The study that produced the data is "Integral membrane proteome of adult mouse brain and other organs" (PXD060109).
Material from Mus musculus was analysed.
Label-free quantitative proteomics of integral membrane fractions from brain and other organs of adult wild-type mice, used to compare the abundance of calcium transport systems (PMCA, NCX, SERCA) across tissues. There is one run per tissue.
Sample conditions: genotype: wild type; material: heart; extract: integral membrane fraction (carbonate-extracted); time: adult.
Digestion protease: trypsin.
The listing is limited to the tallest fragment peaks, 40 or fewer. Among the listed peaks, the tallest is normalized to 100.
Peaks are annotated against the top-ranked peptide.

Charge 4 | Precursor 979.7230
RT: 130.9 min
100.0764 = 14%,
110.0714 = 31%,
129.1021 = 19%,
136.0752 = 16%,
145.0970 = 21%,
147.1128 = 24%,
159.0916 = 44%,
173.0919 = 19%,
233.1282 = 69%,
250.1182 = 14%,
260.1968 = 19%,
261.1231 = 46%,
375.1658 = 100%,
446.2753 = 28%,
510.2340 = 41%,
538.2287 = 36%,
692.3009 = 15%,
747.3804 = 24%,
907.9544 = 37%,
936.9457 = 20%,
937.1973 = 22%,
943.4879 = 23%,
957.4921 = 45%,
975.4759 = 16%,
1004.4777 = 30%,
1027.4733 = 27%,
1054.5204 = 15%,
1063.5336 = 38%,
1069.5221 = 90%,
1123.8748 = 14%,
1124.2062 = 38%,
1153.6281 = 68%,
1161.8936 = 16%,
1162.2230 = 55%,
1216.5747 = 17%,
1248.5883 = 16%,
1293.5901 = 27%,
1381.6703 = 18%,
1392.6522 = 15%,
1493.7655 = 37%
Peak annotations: 147.1128 = y1, 260.1968 = y2, 446.2753 = y3, 943.4879 = y8, 1153.6281 = y10, 1493.7655 = y13, 747.3804 = y13^2+, 907.9544 = y16^2+, 957.4921 = y17^2+, 1063.5336 = y19^2+, 1069.5221 = y29^3+, 1123.8748 = y30^3+, 1161.8936 = y31^3+, 1248.5883 = y33^3+, 173.0919 = b2, 129.1021 = y1-H2O, 1054.5204 = y19-H2O^2+, 692.3009 = b6-H2O, 145.0970 = a2, 233.1282 = internal PY-CO, 261.1231 = internal PY, 375.1658 = internal PYN, 538.2287 = internal PYNY, 110.0714 = H immonium, 136.0752 = Y immonium, 159.0916 = W immonium, 1124.2062 = y30^3+ iso1, 1162.2230 = y31^3+ iso1
Peptide candidates: {"ATPYNYPVPVRDDGNMPDVPSHPQDPLGPS(+27.99)LDWLK": "35%", "none of these": "65%"}
Observed mass: 3914.863 Da